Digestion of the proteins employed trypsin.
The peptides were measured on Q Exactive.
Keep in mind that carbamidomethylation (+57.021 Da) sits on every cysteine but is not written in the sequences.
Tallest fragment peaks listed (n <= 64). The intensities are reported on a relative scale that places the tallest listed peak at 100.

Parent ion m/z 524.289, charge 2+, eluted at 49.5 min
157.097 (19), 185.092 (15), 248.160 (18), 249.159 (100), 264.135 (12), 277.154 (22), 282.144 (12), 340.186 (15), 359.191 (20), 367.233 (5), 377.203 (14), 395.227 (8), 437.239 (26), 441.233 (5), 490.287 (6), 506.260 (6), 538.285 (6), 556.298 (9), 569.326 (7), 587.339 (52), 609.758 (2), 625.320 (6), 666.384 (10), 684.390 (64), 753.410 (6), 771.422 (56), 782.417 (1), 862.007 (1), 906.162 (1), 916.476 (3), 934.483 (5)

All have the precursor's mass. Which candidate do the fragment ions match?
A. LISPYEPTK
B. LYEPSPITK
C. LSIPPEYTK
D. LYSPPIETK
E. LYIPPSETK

It is D, LYSPPIETK. b and y ions matched to peaks: 2 for A, 4 for B, 2 for C, 8 for D and 5 for E.

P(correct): 0.99
Peak annotations: int SP-CO 157.097; int SP 185.092; y2 248.160; a2 249.159; int SPP-H2O 264.135; b2 277.154; int SPP 282.144; int PIE 340.186; y3-H2O 359.191; y3 377.203; int SPPI 395.227; int PPIE 437.239; int PIET 441.233; y4 490.287; int PPIET 538.285; y5-H2O 569.326; y5 587.339; y6-H2O 666.384; y6 684.390; y7-H2O 753.410; y7 771.422; y8-H2O 916.476; y8 934.483